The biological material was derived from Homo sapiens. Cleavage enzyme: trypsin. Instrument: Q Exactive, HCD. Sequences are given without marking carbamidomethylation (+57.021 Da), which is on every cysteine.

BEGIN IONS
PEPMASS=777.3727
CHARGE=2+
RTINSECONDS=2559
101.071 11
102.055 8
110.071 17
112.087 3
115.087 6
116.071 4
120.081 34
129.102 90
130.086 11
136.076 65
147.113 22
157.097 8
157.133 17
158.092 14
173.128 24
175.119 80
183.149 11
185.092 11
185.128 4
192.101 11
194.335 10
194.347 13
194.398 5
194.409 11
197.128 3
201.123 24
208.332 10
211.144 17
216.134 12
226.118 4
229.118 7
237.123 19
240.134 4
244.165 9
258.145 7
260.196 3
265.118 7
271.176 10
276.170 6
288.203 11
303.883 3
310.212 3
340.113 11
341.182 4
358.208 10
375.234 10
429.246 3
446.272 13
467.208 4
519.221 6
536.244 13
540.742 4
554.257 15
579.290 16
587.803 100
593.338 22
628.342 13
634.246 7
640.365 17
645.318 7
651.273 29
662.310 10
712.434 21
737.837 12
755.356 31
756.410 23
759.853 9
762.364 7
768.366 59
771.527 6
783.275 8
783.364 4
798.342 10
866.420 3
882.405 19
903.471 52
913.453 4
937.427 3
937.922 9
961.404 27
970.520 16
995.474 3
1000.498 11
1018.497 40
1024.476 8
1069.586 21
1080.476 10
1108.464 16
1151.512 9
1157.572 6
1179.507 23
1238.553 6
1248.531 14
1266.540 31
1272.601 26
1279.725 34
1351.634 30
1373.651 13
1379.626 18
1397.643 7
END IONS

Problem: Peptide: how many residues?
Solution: Residues: 12.

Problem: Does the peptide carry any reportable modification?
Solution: No, there is none to report.

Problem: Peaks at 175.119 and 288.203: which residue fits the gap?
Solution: That is a gap of 113.084, so it matches leucine or isoleucine (L/I) (residue mass 113.084).

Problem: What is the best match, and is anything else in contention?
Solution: YTDRDFYFASIR
Estimated confidence: confident, 99%

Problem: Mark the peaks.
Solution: imm R-NH3 = 112.087; imm F = 120.081; imm Y = 136.076; y(1)-NH3 = 158.092; int(SI-CO) = 173.128; y(1) = 175.119; int(SI) = 201.123; a(2) = 237.123; b(2) = 265.118; y(2)-NH3 = 271.176; y(2) = 288.203; y(3)-NH3 = 358.208; y(3) = 375.234; y(4)-NH3 = 429.246; y(4) = 446.272; b(4)-NH3 = 519.221; b(4) = 536.244; y(9)-NH3(2+) = 579.290; y(9)(2+) = 587.803; y(5) = 593.338; b(5)-NH3 = 634.246; y(10)(2+) = 645.318; b(5) = 651.273; y(6) = 756.410; parent-H2O(2+) = 768.366; b(6) = 798.342; y(7) = 903.471; b(7) = 961.404; y(8) = 1018.497; a(8) = 1080.476; b(8) = 1108.464; a(9) = 1151.512; y(9)-NH3 = 1157.572; b(9) = 1179.507; a(10) = 1238.553; b(10)-H2O = 1248.531; b(10) = 1266.540; y(10)-NH3 = 1272.601; a(11) = 1351.634; y(11)-NH3 = 1373.651; b(11) = 1379.626